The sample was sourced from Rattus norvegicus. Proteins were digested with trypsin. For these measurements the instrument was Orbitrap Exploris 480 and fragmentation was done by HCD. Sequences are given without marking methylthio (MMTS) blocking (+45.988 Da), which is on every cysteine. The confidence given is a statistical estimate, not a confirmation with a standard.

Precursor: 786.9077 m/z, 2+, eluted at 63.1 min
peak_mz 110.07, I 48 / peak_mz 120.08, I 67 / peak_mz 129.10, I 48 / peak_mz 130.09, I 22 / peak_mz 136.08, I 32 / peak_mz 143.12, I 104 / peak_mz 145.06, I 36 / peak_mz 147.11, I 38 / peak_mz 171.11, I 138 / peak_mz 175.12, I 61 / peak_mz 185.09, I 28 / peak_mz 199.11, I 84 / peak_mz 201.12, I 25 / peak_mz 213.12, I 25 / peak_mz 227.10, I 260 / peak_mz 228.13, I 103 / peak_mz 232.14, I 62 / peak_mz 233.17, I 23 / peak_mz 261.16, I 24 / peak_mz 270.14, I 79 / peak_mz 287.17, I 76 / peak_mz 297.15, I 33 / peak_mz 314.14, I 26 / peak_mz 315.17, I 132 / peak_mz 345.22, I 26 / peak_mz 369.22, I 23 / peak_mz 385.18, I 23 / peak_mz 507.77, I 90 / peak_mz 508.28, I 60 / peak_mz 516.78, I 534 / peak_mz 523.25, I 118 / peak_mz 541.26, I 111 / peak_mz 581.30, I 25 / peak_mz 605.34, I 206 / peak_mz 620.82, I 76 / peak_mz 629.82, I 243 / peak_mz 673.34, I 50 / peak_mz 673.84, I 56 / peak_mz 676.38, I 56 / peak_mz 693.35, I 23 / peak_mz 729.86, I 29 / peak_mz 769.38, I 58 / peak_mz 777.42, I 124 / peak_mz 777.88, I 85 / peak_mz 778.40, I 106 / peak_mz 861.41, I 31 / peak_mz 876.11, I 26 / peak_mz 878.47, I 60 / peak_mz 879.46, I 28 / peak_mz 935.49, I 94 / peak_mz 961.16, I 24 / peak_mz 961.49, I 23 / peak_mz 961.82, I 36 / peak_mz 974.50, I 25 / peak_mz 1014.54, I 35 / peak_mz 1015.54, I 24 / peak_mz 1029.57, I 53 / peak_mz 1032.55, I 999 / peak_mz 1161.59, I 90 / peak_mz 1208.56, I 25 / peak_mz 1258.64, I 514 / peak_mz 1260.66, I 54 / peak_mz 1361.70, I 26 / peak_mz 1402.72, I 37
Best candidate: GLGSPEPGTTAPYLGR [99%]
Modifications: none | Calculated mass: 1571.7944 Da | Mass error: +4.1 ppm | Share of listed intensity explained: 81% | Backbone bonds with an ion: 13 of 15 | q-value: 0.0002 | Order not fixed by the main ion series: G1-L2, P12-Y13
Annotated peaks: 136.08 [Y immonium] | 143.12 [a2] | 145.06 [int GS] | 171.11 [b2] | 175.12 [y1] | 185.09 [int SP] | 199.11 [int PE-CO] | 227.10 [int PE] | 228.13 [b3] | 232.14 [y2] | 270.14 [int TAP] | 287.17 [a4] | 297.15 [b4-H2O] | 314.14 [int SPE] | 315.17 [b4] | 345.22 [y3] | 507.77 [y10-H2O++] | 516.78 [y10++] | 523.25 [b6-H2O] | 541.26 [b6] | 581.30 [y11++] | 605.34 [y5] | 620.82 [y12-H2O++] | 629.82 [y12++] | 673.34 [y13++] | 673.84 [y13++ isotope] | 676.38 [y6] | 777.42 [y7] | 878.47 [y8] | 935.49 [y9] | 1014.54 [y10-H2O] | 1032.55 [y10] | 1161.59 [y11] | 1258.64 [y12]